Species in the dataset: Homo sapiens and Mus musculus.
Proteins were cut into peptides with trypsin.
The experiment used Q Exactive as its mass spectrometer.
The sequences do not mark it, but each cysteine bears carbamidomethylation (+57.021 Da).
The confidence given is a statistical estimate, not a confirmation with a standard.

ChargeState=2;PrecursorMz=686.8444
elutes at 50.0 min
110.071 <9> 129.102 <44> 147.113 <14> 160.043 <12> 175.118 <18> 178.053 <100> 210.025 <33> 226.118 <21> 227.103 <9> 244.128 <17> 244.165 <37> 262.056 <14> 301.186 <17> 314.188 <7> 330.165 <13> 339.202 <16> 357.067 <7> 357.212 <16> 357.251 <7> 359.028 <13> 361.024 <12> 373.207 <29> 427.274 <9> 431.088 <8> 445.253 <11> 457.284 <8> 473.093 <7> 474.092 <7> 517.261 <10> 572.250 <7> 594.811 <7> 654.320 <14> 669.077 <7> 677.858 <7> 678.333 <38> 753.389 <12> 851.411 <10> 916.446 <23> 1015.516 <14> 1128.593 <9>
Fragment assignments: 175.118 (y1 +R); 330.165 (y5++); 851.411 (b7); 678.333 (prec-NH3++); 110.071 (immonium H)
Ranking:
1) RIESPMHPYSR | good
PTMs: none; Precursor error: +1.8 ppm; Explained intensity: 13%; Cleavages seen: 3 of 10; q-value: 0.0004; Stretches of unproven order: R1-M6, P8-S10